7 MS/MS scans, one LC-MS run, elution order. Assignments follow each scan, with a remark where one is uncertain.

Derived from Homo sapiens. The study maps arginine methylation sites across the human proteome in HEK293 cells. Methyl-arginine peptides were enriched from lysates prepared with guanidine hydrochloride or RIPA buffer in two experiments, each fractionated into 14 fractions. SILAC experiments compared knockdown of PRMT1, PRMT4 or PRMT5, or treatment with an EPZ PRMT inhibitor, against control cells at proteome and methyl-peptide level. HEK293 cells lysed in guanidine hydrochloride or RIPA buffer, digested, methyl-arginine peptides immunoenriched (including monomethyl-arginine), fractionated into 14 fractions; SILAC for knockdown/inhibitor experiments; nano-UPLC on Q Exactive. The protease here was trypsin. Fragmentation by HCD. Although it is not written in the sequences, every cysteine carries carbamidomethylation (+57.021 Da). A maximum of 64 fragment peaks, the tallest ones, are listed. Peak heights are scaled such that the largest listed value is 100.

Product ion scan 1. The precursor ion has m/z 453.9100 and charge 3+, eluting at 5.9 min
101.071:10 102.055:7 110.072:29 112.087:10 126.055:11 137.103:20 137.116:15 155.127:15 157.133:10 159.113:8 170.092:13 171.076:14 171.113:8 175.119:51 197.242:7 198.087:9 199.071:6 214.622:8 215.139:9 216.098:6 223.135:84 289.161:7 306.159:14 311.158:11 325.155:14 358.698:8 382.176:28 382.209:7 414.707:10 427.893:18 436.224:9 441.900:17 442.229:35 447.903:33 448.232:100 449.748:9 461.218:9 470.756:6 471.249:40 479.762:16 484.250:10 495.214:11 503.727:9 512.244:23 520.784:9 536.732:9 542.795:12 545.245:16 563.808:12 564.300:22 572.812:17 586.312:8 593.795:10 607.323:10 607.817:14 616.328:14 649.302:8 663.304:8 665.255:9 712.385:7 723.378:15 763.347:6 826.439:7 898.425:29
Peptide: QSSVLERDNRR
P(correct): 90%
Not ruled out: none
Peak identities: 101.071 [a1+]; 102.055 [imm(E)]; 112.087 [imm(R-NH3)]; 175.119 [y1+]; 198.087 [b2-H2O+]; 199.071 [b2-NH3+]; 214.622 [y3-NH3++]; 216.098 [b2+]; 223.135 [y3++]; 358.698 [y5++]; 382.209 [y9+++]; 414.707 [y6-NH3++]; 447.903 [precursor-H2O+++]; 448.232 [precursor-NH3+++]; 470.756 [y7-H2O++]; 471.249 [y7-NH3++]; 479.762 [y7++]; 520.784 [y8-NH3++]; 563.808 [y9-H2O++]; 564.300 [y9-NH3++]; 572.812 [y9++]; 607.323 [y10-H2O++]; 607.817 [y10-NH3++]; 616.328 [y10++]; 898.425 [b8-NH3+]

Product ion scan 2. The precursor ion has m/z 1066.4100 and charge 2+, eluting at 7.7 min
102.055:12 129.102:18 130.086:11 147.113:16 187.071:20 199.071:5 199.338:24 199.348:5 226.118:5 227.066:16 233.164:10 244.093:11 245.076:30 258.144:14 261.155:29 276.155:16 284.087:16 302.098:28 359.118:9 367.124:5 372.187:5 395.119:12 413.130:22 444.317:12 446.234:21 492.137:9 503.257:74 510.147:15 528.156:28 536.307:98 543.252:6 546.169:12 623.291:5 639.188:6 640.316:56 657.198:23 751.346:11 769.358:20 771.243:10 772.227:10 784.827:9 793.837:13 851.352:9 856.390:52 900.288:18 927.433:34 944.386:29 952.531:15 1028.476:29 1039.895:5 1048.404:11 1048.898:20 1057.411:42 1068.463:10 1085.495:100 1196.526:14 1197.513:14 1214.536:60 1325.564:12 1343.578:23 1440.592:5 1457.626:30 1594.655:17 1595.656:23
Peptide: EDGEDENEEGTASEHGGQNK
P(correct): 90%
Not ruled out: none
Peak identities: 102.055 [a1+]; 129.102 [y1-H2O+]; 130.086 [y1-NH3+]; 147.113 [y1+]; 187.071 [int GE]; 227.066 [b2-H2O+]; 244.093 [int EN]; 245.076 [b2+]; 261.155 [y2+]; 284.087 [b3-H2O+]; 302.098 [b3+]; 359.118 [int DEN]; 372.187 [y3-NH3+]; 413.130 [b4-H2O+]; 446.234 [y4+]; 503.257 [y5+]; 528.156 [b5-H2O+]; 543.252 [y11++]; 546.169 [b5+]; 623.291 [y6-NH3+]; 640.316 [y6+]; 657.198 [b6-H2O+]; 751.346 [y7-H2O+]; 769.358 [y7+]; 771.243 [b7-H2O+]; 772.227 [b7-NH3+]; 784.827 [y15-H2O++]; 793.837 [y15++]; 851.352 [y16++]; 856.390 [y8+]; 900.288 [b8-H2O+]; 927.433 [y9+]; 944.386 [y18++]; 1028.476 [y10+]; 1057.411 [precursor-H2O++]; 1068.463 [y11-NH3+]; 1085.495 [y11+]; 1196.526 [y12-H2O+]; 1197.513 [y12-NH3+]; 1214.536 [y12+]; 1325.564 [y13-H2O+]; 1343.578 [y13+]; 1440.592 [y14-NH3+]; 1457.626 [y14+]

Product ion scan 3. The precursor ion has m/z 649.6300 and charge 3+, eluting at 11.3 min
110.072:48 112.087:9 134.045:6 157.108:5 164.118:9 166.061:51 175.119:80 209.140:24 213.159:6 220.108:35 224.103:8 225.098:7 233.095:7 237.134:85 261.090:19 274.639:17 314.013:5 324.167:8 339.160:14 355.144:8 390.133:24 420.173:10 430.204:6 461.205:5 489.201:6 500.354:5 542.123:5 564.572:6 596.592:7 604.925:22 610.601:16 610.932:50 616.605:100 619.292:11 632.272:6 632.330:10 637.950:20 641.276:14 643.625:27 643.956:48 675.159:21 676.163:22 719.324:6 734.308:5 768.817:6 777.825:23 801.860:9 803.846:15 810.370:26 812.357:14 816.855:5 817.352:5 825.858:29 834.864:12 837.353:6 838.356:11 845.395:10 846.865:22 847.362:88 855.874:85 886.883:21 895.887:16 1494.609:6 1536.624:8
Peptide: VHSGERPFACEECGRR
P(correct): 90%
Not ruled out: none
Peak identities: 110.072 [imm(H)]; 112.087 [imm(R-NH3)]; 157.108 [y1-H2O+]; 175.119 [y1+]; 209.140 [a2+]; 225.098 [int HS]; 237.134 [b2+]; 274.639 [y4++]; 324.167 [b3+]; 339.160 [y5++]; 430.204 [int SGER]; 616.605 [y15+++]; 632.272 [y10-H2O++]; 641.276 [y10++]; 643.625 [precursor-H2O+++]; 643.956 [precursor-NH3+++]; 719.324 [y11++]; 803.846 [y13-NH3++]; 812.357 [y13++]; 846.865 [y14-H2O++]; 847.362 [y14-NH3++]; 855.874 [y14++]; 886.883 [b15++]

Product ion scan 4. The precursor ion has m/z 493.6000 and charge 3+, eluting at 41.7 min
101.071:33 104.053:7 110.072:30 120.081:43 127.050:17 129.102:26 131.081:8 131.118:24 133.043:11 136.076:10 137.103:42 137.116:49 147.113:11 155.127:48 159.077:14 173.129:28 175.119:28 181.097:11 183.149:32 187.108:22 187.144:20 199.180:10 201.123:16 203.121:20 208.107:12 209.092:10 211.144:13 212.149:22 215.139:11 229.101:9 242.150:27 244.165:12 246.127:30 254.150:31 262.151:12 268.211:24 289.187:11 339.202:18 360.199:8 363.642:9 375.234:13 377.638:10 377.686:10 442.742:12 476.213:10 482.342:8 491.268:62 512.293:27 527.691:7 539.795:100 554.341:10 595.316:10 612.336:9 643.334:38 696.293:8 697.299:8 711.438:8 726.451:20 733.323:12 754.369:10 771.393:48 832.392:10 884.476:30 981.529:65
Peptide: ASLQPPLQMHLSR at M+1
P(correct): 55%
Not ruled out: ASLQ[+0.9840]PPLQMHLSR (confidence 35%)
Either deamidation, or the instrument picked a heavier isotope.
Peak identities, assuming the first: 101.071 [imm(Q)]; 104.053 [imm(M)]; 110.072 [imm(H)]; 131.081 [a2+]; 159.077 [b2+]; 173.129 [int SL-CO]; 175.119 [y1+]; 183.149 [int PL-CO]; 201.123 [int SL]; 211.144 [int PL]; 242.150 [int LQ]; 244.165 [a3+]; 254.150 [b3-H2O+]; 262.151 [y2+]; 339.202 [int LQP]; 375.234 [y3+]; 377.686 [y6-NH3++]; 442.742 [y7++]; 491.268 [y8++]; 512.293 [y4+]; 539.795 [y9++]; 595.316 [y10-NH3++]; 643.334 [y5+]; 754.369 [y6-NH3+]; 771.393 [y6+]; 884.476 [y7+]; 981.529 [y8+]

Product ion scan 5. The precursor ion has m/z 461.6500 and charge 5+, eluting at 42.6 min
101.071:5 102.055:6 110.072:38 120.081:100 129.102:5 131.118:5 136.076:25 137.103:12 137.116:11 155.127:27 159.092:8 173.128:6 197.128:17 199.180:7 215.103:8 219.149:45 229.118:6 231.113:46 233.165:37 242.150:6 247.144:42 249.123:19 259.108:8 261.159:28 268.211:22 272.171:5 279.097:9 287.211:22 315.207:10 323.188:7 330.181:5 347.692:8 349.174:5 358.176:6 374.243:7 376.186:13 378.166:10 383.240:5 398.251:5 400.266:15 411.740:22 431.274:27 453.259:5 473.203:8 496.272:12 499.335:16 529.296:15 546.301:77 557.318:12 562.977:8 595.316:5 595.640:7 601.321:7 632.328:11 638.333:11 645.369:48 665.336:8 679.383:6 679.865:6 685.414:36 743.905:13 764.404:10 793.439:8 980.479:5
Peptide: FLLQ[+0.9840]DTVELREHHWVPRK
P(correct): 90%
Not ruled out: FLLQDTVELREHHWVPRK at M+1 (confidence 10%)
Either deamidation, or the instrument picked a heavier isotope.
Peak identities, assuming the first: 102.055 [imm(E)]; 110.072 [imm(H)]; 120.081 [imm(F)]; 129.102 [y1-H2O+]; 159.092 [imm(W)]; 233.165 [a2+]; 261.159 [b2+]; 374.243 [b3+]; 383.240 [y3-NH3+]; 400.266 [y3+]; 411.740 [y6++]; 453.259 [y10+++]; 496.272 [y11+++]; 499.335 [y4+]; 529.296 [y12+++]; 562.977 [y13+++]; 601.321 [y14+++]; 679.383 [y10++]; 685.414 [y5+]; 743.905 [y11++]; 793.439 [y12++]

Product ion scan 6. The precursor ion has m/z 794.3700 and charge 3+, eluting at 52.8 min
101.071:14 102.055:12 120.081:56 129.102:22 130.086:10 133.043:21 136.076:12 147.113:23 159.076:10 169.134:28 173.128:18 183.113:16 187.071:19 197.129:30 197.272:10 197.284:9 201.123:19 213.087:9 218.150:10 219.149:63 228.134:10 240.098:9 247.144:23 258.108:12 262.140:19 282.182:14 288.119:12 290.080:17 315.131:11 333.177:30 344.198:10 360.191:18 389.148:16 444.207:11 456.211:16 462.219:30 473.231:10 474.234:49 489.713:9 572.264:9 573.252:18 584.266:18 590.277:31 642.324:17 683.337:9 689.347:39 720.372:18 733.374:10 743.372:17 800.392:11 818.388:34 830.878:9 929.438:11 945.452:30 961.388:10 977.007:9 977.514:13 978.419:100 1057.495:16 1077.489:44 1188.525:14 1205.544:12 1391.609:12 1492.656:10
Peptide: VFPVYN[+0.9840]PATGEQVCEVQEADK
P(correct): 55%
Not ruled out: VFPVYNPATGEQVCEVQEADK at M+1 (confidence 45%)
Either deamidation, or the instrument picked a heavier isotope.
Peak identities, assuming the first: 101.071 [imm(Q)]; 102.055 [imm(E)]; 120.081 [imm(F)]; 129.102 [y1-H2O+]; 130.086 [y1-NH3+]; 133.043 [imm(C(cam))]; 136.076 [imm(Y)]; 147.113 [y1+]; 159.076 [int TG]; 169.134 [int PV-CO]; 187.071 [int GE]; 197.129 [int PV]; 213.087 [int N[+0.9840]P]; 219.149 [a2+]; 228.134 [int QV]; 240.098 [int EQ-H2O]; 247.144 [b2+]; 258.108 [int EQ]; 262.140 [y2+]; 288.119 [int TGE]; 290.080 [int CE]; 315.131 [int GEQ]; 333.177 [y3+]; 344.198 [b3+]; 360.191 [int PVY]; 389.148 [int VCE]; 444.207 [y4-H2O+]; 456.211 [int PATGE]; 462.219 [y4+]; 489.713 [y8++]; 572.264 [y5-H2O+]; 573.252 [y5-NH3+]; 584.266 [int PATGEQ]; 590.277 [y5+]; 689.347 [y6+]; 800.392 [b7-H2O+]; 818.388 [y7+]; 830.878 [y15++]; 961.388 [y8-NH3+]; 978.419 [y8+]; 1077.489 [y9+]; 1188.525 [y10-NH3+]; 1205.544 [y10+]; 1391.609 [y12+]; 1492.656 [y13+]

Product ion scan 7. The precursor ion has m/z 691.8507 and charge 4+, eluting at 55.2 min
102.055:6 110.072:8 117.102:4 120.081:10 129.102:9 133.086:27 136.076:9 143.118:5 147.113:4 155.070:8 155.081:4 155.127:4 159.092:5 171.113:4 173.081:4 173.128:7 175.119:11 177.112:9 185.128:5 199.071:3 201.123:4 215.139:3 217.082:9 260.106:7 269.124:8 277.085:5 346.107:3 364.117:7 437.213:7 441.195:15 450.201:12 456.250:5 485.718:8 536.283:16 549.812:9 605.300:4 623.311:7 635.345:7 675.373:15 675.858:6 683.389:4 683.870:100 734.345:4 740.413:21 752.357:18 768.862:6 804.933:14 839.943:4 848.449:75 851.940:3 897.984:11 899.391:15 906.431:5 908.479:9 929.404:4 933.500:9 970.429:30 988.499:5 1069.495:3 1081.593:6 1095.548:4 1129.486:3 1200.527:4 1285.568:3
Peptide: HGLEVSEM[+15.9949]AVSELPGNPNAVWTVRR
P(correct): 99%
Not ruled out: none
Peak identities: 102.055 [imm(E)]; 110.072 [imm(H)]; 143.118 [int GL-CO]; 155.081 [int PG]; 159.092 [imm(W)]; 171.113 [int GL]; 173.128 [int TV-CO]; 175.119 [y1+]; 199.071 [int SE-H2O]; 201.123 [int TV]; 217.082 [int SE]; 269.124 [int PGN]; 277.085 [int EM[+15.9949]]; 346.107 [int SEM[+15.9949]-H2O]; 364.117 [int SEM[+15.9949]]; 437.213 [b4+]; 441.195 [b8-H2O++]; 450.201 [b8++]; 456.250 [y12+++]; 485.718 [b9++]; 536.283 [b5+]; 549.812 [y9++]; 605.300 [b6-H2O+]; 623.311 [b6+]; 635.345 [y11++]; 683.870 [y12++]; 734.345 [b7-H2O+]; 740.413 [y13++]; 752.357 [b7+]; 804.933 [y14++]; 839.943 [y15-NH3++]; 848.449 [y15++]; 897.984 [y16++]; 899.391 [b8+]; 906.431 [b9-CH4SO+]; 933.500 [y17++]; 970.429 [b9+]; 1069.495 [b10+]; 1081.593 [y9-NH3+]; 1285.568 [b12+]